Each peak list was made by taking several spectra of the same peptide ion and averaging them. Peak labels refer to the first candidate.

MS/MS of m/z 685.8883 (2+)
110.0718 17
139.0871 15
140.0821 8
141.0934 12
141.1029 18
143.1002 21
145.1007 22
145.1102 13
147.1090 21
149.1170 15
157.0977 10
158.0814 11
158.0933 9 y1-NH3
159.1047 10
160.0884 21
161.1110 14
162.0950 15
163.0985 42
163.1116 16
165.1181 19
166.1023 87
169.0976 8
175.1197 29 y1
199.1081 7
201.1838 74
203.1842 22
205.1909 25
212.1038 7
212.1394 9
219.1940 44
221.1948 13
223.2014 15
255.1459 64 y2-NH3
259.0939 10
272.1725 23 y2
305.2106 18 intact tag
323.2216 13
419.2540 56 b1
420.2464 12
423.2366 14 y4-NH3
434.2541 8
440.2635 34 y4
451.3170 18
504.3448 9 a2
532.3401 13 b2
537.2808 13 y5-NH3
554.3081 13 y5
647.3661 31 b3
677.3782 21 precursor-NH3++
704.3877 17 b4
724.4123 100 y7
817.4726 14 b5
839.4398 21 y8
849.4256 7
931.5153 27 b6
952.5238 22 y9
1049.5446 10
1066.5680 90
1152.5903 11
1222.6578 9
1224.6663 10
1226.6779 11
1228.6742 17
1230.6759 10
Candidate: [iTRAQ8plex]-NLDGINPAPR
Match confidence: very high
Modifications: an iTRAQ 8-plex tag on the N-terminus | Formula: C52[13C]7H99N18[15N]O18 | Theoretical neutral mass: 1369.7621 Da | Intensity explained: 39% | Cleavages seen: 8 of 9 | Protein: Chaperone protein DnaK (dnaK, P0A6Y8) | Location: 458-467 | Protein's organism: Escherichia coli

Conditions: Organism(s): Escherichia coli. Spectra were acquired by HCD fragmentation.